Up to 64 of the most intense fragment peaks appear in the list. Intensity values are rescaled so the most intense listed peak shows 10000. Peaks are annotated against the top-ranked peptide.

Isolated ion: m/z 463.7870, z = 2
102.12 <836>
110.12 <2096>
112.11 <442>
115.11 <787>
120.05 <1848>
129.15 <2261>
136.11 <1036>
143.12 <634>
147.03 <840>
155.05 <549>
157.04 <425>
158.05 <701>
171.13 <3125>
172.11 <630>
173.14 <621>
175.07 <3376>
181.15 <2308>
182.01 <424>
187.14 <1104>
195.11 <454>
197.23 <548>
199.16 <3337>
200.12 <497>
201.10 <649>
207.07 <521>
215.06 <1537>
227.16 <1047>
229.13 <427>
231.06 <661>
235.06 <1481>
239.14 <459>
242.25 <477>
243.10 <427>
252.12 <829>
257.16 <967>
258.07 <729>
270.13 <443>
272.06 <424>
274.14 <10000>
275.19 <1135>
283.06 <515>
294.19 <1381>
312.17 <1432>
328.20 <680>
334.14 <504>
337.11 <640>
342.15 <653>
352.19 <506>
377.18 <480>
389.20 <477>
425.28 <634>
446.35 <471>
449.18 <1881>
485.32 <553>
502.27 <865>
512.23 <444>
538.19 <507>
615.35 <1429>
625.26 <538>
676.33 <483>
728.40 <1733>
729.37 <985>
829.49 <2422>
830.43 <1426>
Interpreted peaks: 157.04 y1-H2O, 158.05 y1-NH3, 171.13 a2, 175.07 y1, 181.15 b2-H2O, 199.16 b2, 252.12 y4(2+), 257.16 y2-NH3, 274.14 y2, 294.19 b3-H2O, 312.17 b3, 389.20 y3, 425.28 b4, 485.32 y4-NH3, 502.27 y4, 615.35 y5, 728.40 y6, 729.37 y6+i, 829.49 y7, 830.43 y7+i
Suggested sequence: PTLLLDVR
Confidence: near certain, 99%
Calculated monoisotopic mass: 925.5597 Da; Mass error: -0.2 ppm; Explained intensity: 53%; Cleavages seen: 7 of 7; Protein match: Lactaldehyde dehydrogenase (aldA, P25553); Location: 367-374; Taxon: Escherichia coli; Measured neutral mass: 925.559 Da; Residues the ladder does not order: none

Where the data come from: The sample was sourced from Escherichia coli. Sample conditions: material: cells. Digestion was done with trypsin. Instrument of acquisition: Orbitrap Fusion Lumos. Fragment masses are of low resolution, good to about 0.5 m/z.